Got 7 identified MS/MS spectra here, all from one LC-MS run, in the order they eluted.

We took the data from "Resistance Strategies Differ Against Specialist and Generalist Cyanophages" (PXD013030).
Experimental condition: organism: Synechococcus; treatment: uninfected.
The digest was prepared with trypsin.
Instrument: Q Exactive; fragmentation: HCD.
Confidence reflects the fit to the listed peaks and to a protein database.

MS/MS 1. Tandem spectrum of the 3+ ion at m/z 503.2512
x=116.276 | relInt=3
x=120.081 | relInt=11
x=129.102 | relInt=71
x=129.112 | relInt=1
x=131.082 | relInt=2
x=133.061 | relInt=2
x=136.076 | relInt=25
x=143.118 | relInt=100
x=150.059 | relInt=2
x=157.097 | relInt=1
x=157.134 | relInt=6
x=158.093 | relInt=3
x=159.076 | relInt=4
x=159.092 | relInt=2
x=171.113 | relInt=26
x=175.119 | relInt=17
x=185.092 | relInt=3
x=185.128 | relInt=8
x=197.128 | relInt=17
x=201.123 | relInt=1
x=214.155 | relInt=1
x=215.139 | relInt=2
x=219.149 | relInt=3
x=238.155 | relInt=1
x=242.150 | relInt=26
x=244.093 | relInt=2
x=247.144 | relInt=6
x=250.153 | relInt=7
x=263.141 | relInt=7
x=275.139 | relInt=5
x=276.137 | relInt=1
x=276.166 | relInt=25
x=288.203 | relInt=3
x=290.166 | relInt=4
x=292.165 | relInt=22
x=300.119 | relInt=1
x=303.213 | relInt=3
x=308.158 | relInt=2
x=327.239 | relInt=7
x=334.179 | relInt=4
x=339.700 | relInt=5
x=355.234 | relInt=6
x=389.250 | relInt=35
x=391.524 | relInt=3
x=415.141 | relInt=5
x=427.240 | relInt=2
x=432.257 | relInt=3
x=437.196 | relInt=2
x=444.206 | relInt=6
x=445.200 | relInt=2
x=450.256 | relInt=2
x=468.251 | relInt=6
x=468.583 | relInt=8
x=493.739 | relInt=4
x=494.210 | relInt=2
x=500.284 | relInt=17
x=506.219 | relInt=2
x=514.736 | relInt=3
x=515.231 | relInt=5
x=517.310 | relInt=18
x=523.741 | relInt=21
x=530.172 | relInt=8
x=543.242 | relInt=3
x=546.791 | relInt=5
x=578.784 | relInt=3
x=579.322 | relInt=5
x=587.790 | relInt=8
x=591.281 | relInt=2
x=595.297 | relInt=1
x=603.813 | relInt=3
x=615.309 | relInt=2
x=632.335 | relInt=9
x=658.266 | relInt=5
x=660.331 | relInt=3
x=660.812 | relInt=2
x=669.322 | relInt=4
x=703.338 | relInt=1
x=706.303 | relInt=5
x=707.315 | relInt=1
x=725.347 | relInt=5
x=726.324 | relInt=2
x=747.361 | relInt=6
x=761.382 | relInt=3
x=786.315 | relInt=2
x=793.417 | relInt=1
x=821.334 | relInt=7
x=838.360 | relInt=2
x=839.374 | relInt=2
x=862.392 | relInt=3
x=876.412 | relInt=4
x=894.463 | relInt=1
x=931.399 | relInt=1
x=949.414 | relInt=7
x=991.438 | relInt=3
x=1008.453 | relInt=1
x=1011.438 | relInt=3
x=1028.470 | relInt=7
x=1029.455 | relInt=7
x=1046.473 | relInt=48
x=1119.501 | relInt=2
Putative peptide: GLYKPSDDDQLTR [very high]
Identified fragments:
m/z 129.112: R immonium
m/z 136.076: Y immonium
m/z 143.118: a2
m/z 157.097: int PS-28
m/z 158.093: y1-17
m/z 171.113: b2
m/z 175.119: y1
m/z 185.092: int PS
m/z 197.128: int LT-18
m/z 214.155: int QL-28
m/z 215.139: int LT
m/z 242.150: int QL
m/z 244.093: int DQ
m/z 250.153: y4-18^2+
m/z 276.166: y2
m/z 292.165: int YK
m/z 300.119: int PSD
m/z 308.158: y5-17^2+
m/z 334.179: b3
m/z 389.250: y3
m/z 500.284: y4-17
m/z 514.736: y9-18^2+
m/z 515.231: y9-17^2+
m/z 517.310: y4
m/z 523.741: y9^2+
m/z 530.172: int PSDDD
m/z 578.784: y10-18^2+
m/z 587.790: y10^2+
m/z 615.309: y5-17
m/z 632.335: y5
m/z 660.812: y11-17^2+
m/z 669.322: y11^2+
m/z 747.361: y6
m/z 761.382: b7
m/z 862.392: y7
m/z 876.412: b8
m/z 949.414: y8
m/z 991.438: b9
m/z 1028.470: y9-18
m/z 1029.455: y9-17
m/z 1046.473: y9
m/z 1119.501: b10

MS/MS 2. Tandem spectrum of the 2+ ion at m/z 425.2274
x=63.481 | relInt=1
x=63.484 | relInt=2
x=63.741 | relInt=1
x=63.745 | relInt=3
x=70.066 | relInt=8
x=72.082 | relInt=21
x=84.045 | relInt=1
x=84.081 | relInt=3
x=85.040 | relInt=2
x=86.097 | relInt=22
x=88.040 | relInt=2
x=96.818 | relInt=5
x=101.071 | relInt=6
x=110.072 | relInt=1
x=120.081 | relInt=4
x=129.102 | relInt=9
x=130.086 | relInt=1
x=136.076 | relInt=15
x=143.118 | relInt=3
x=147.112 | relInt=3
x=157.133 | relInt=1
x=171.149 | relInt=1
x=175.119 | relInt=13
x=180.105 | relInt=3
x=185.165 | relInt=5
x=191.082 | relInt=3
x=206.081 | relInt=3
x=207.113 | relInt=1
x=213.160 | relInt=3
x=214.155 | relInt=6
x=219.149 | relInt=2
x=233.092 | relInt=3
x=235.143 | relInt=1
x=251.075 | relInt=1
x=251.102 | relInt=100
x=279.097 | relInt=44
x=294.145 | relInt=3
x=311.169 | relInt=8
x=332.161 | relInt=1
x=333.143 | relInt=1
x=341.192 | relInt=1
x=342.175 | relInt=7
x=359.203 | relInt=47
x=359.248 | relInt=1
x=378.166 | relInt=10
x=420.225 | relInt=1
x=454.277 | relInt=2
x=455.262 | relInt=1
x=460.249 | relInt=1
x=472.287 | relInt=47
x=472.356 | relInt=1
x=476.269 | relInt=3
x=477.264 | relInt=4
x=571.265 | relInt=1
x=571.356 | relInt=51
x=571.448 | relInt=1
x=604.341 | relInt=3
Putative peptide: DYVLPSR [high]
Identified fragments:
m/z 70.066: P immonium
m/z 72.082: V immonium
m/z 86.097: L/I immonium
m/z 88.040: a1
m/z 136.076: Y immonium
m/z 175.119: y1
m/z 185.165: int VL-28
m/z 213.160: int VL
m/z 251.102: a2
m/z 279.097: b2
m/z 341.192: y3-18
m/z 342.175: y3-17
m/z 359.203: y3
m/z 378.166: b3
m/z 454.277: y4-18
m/z 455.262: y4-17
m/z 472.287: y4
m/z 571.356: y5

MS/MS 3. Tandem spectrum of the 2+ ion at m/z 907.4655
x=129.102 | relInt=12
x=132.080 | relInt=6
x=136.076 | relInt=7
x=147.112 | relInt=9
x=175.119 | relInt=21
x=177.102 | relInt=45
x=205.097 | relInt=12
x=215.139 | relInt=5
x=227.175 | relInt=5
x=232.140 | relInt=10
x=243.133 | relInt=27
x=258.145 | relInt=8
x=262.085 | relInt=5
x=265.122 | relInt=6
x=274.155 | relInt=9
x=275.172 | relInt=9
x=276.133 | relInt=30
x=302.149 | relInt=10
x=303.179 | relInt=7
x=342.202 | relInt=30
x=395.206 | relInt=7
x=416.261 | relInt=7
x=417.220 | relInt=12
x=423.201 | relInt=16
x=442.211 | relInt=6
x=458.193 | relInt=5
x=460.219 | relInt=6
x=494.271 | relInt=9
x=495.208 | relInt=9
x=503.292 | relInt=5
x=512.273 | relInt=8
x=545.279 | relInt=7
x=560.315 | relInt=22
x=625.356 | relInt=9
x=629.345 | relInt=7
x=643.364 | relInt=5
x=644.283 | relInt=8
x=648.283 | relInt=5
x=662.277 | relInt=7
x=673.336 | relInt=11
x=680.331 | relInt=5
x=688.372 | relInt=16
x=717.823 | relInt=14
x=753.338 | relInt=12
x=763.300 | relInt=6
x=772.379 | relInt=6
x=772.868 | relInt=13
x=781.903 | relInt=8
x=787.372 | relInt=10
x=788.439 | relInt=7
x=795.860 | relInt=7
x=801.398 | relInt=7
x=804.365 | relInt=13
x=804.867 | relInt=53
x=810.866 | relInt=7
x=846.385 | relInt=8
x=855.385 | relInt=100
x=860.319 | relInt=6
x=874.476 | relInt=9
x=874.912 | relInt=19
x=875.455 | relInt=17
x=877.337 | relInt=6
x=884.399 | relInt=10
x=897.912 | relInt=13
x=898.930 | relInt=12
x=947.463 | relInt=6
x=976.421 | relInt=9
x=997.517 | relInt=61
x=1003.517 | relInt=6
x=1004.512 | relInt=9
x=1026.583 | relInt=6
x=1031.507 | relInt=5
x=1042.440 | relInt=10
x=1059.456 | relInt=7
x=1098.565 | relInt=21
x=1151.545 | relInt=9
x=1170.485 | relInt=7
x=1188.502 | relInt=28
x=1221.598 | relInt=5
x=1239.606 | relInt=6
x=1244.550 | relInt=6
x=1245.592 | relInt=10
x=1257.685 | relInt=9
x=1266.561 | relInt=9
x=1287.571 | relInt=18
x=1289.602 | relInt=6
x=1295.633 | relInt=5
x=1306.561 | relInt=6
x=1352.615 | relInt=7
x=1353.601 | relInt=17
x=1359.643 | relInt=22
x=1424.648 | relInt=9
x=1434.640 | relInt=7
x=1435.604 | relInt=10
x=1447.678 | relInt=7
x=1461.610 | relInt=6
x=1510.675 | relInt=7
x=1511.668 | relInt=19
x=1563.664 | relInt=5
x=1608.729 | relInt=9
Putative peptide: LEVINM[+15.9949]TPLNQQGQGR [very high]
Identified fragments:
m/z 175.119: y1
m/z 215.139: a2
m/z 232.140: y2
m/z 243.133: b2
m/z 342.202: b3
m/z 417.220: y4
m/z 545.279: y5
m/z 673.336: y6
m/z 680.331: y12^2+
m/z 787.372: y7
m/z 997.517: y9
m/z 1098.565: y10
m/z 1245.592: y11
m/z 1359.643: y12

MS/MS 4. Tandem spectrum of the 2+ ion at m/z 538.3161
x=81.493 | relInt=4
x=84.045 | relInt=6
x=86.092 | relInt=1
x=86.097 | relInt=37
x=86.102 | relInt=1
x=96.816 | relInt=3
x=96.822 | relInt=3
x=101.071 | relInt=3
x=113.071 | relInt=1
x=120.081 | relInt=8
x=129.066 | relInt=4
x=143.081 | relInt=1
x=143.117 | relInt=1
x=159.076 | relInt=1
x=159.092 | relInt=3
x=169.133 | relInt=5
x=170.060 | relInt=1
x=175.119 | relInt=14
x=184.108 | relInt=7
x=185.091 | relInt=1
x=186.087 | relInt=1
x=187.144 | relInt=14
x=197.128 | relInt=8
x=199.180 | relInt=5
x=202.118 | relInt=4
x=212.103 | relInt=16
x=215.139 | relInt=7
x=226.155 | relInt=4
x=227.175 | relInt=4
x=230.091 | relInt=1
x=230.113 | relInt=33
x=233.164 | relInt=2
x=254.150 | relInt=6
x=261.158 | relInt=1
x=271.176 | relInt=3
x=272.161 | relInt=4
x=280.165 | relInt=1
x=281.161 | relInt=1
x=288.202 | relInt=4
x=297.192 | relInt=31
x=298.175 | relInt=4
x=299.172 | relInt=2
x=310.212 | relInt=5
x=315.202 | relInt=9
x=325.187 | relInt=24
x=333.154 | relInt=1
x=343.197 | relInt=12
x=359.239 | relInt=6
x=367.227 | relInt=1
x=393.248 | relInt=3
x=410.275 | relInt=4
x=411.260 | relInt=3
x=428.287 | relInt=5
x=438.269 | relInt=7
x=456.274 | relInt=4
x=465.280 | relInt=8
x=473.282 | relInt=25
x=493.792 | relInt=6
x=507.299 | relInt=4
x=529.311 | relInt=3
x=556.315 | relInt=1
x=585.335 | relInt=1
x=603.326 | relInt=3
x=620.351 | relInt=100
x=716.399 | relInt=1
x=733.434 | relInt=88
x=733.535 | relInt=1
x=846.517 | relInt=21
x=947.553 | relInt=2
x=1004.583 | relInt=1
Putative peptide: AGTLLFNALR [very high]
Identified fragments:
m/z 86.097: L/I immonium
m/z 101.071: a2
m/z 120.081: F immonium
m/z 129.066: b2
m/z 159.076: int GT
m/z 175.119: y1
m/z 186.087: int NA
m/z 187.144: int TL-28
m/z 197.128: int TL-18
m/z 199.180: int LL-28
m/z 202.118: a3
m/z 212.103: b3-18
m/z 215.139: int TL
m/z 227.175: int LL
m/z 230.113: b3
m/z 233.164: int LF-28
m/z 254.150: int GTL-18
m/z 261.158: int LF
m/z 271.176: y2-17
m/z 272.161: int GTL
m/z 288.202: y2
m/z 299.172: int NAL
m/z 315.202: a4
m/z 325.187: b4-18
m/z 333.154: int FNA
m/z 343.197: b4
m/z 359.239: y3
m/z 438.269: b5-18
m/z 465.280: y8-18^2+
m/z 473.282: y4
m/z 493.792: y9-18^2+
m/z 529.311: precursor-18^2+
m/z 585.335: b6-18
m/z 603.326: y5-17
m/z 620.351: y5
m/z 733.434: y6
m/z 846.517: y7
m/z 1004.583: y9

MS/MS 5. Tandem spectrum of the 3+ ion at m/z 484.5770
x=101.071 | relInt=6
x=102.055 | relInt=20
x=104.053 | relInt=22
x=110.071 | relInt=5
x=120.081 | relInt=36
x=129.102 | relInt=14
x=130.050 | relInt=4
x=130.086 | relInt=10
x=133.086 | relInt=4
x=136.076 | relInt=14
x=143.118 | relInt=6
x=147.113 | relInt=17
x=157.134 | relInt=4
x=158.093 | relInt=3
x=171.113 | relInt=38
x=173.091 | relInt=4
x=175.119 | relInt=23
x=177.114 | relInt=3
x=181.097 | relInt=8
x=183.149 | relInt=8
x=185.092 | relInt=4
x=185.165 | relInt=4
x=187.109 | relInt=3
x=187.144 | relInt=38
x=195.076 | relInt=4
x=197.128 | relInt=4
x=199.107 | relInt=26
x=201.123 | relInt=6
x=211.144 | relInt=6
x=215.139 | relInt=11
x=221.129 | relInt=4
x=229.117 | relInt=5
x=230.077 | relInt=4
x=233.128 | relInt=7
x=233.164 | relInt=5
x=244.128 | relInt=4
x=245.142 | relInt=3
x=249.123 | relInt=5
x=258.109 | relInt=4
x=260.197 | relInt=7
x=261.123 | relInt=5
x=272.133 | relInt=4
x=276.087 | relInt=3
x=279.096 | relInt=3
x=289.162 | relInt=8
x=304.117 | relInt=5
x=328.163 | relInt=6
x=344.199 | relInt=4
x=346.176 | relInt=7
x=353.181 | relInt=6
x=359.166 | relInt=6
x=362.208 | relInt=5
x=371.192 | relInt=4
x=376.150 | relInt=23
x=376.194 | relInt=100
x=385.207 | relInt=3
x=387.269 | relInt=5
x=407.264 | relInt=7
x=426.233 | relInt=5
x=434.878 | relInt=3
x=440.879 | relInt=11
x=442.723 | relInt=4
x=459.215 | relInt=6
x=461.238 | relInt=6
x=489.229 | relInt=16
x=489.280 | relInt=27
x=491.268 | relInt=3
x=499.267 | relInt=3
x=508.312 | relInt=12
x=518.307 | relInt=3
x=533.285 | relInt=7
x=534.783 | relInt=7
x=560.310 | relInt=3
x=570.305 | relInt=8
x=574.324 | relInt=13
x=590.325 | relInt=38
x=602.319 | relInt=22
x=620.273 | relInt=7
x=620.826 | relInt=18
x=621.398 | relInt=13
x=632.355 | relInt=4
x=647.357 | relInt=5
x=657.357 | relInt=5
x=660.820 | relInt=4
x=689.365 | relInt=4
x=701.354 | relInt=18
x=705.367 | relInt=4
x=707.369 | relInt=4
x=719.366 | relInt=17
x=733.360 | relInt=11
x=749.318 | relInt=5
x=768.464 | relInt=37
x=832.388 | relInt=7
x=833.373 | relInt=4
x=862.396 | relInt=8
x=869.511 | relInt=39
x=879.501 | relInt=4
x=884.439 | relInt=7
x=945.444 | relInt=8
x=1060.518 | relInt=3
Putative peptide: LPYDLMETISNR [very high]
Identified fragments:
m/z 102.055: E immonium
m/z 104.053: M immonium
m/z 136.076: Y immonium
m/z 158.093: y1-17
m/z 175.119: y1
m/z 183.149: a2
m/z 211.144: b2
m/z 245.142: y4^2+
m/z 272.133: y2-17
m/z 289.162: y2
m/z 359.166: y3-17
m/z 376.150: int PYD
m/z 376.194: y3
m/z 461.238: a4
m/z 489.229: b4
m/z 489.280: y4
m/z 574.324: a5
m/z 590.325: y5
m/z 602.319: b5
m/z 620.273: int PYDLM
m/z 660.820: y11-18^2+
m/z 701.354: y6-18
m/z 705.367: a6
m/z 719.366: y6
m/z 733.360: b6
m/z 749.318: int PYDLME
m/z 832.388: y7-18
m/z 833.373: y7-17
m/z 862.396: b7
m/z 945.444: b8-18
m/z 1060.518: y9-18

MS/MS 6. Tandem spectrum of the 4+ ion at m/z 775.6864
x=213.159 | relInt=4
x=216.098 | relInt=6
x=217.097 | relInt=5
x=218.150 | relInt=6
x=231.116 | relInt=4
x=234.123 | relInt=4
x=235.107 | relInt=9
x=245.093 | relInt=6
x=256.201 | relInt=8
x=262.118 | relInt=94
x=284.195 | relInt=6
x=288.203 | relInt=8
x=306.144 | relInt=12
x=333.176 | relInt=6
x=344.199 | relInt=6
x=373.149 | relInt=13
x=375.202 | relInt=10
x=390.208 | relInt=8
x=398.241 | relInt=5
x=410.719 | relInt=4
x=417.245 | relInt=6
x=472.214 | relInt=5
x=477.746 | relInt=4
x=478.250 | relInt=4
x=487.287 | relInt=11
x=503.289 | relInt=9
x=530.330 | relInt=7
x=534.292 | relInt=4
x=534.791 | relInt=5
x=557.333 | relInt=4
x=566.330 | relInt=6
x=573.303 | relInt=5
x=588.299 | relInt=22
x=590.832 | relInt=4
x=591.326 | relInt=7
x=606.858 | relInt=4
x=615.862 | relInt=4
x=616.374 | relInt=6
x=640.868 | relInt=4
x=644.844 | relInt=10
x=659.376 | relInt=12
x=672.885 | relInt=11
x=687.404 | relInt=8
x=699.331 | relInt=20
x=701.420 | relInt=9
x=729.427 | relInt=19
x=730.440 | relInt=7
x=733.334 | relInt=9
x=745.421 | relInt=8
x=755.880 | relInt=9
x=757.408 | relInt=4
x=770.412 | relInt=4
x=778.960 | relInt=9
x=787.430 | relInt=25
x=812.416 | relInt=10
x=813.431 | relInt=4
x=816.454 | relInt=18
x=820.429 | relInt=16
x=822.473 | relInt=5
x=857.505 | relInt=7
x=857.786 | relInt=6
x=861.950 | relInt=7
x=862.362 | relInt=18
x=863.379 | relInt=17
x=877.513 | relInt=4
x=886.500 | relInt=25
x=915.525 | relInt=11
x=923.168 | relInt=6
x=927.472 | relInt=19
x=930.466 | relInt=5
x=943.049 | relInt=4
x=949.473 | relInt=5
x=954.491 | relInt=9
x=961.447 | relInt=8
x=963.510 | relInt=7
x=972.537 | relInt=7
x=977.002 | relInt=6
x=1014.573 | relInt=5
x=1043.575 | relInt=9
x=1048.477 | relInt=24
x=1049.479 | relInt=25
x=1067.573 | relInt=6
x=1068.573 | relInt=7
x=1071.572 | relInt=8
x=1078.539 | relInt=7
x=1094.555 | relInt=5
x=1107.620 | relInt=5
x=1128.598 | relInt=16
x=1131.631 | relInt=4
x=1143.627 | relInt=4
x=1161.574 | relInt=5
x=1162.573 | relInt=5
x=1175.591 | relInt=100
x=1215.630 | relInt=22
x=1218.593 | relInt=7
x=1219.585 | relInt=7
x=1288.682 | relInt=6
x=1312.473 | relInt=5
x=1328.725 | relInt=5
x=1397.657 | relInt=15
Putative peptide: LKPHLQLAETVGGLVSQLSGGQVQELELR [very high]
Identified fragments:
m/z 288.203: y2
m/z 417.245: y3
m/z 530.330: y4
m/z 566.330: b10^2+
m/z 606.858: b11-18^2+
m/z 615.862: b11^2+
m/z 659.376: y5
m/z 672.885: b13^2+
m/z 729.427: b14^2+
m/z 770.412: y6-17
m/z 778.960: b15^2+
m/z 787.430: y6
m/z 813.431: y15-17^2+
m/z 822.473: b16^2+
m/z 886.500: y7
m/z 943.049: b18^2+
m/z 1043.575: b21^2+
m/z 1071.572: y9
m/z 1107.620: b22^2+
m/z 1128.598: y10
m/z 1215.630: y11
m/z 1328.725: y12
Probably mixed in: SFALTALAEAEGISVEDDAVDAK/3 at m/z 774.72, with y2 218.150, b2 235.107, b3 306.144, y3 333.176, y7 733.334, y9 961.447, y10 1048.477, b12 1161.574

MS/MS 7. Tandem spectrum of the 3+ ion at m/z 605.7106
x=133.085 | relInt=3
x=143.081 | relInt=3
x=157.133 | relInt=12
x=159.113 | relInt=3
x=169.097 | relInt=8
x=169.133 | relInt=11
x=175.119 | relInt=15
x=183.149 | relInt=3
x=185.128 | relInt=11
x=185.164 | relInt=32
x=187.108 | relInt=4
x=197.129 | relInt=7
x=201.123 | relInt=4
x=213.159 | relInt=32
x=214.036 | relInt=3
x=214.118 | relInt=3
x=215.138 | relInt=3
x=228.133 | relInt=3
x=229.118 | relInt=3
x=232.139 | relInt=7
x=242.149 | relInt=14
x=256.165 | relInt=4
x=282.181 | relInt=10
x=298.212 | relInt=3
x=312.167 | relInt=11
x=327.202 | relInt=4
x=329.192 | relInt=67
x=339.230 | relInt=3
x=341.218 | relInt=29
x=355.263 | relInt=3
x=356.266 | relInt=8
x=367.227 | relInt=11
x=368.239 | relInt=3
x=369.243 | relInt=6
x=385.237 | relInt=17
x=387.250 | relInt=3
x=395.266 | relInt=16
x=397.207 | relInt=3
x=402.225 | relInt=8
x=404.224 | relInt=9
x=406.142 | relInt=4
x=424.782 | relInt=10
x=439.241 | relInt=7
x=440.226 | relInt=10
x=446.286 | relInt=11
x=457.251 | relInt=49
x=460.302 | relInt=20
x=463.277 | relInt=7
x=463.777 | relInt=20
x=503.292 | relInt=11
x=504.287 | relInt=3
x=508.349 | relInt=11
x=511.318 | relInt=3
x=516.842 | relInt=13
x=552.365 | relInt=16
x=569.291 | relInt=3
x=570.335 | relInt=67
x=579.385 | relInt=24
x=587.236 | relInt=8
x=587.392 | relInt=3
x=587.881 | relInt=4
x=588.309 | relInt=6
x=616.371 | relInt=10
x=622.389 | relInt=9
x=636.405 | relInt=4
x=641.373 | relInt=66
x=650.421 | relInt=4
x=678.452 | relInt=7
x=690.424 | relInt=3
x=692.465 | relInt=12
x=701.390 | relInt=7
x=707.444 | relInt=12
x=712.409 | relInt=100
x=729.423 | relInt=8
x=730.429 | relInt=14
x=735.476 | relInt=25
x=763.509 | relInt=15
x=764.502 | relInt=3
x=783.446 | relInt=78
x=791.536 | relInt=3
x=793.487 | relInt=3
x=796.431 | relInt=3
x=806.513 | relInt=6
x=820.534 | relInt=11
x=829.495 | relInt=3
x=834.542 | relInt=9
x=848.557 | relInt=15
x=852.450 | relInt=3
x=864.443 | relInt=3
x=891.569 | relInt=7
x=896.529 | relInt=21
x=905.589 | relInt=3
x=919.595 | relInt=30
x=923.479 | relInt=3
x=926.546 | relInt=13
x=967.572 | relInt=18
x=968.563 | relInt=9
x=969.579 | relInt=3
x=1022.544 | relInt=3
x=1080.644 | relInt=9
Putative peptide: VLQPALLLAIAAALQPGR [very high]
Identified fragments:
m/z 143.081: int AA
m/z 157.133: int AL-28
m/z 169.097: int PA
m/z 175.119: y1
m/z 185.128: int AL
m/z 185.164: a2
m/z 213.159: b2
m/z 214.118: int AAA
m/z 232.139: y2
m/z 242.149: int LQ
m/z 256.165: int AIA
m/z 282.181: int PAL
m/z 298.212: int ALL
m/z 312.167: y3-17
m/z 327.202: int AIAA
m/z 329.192: y3
m/z 341.218: b3
m/z 395.266: int PALL
m/z 439.241: y4-18
m/z 440.226: y4-17
m/z 457.251: y4
m/z 508.349: int PALLL
m/z 570.335: y5
m/z 579.385: int PALLLA
m/z 622.389: b6
m/z 641.373: y6
m/z 712.409: y7
m/z 735.476: b7
m/z 783.446: y8
m/z 848.557: b8
m/z 896.529: y9
m/z 919.595: b9
m/z 967.572: y10
m/z 1080.644: y11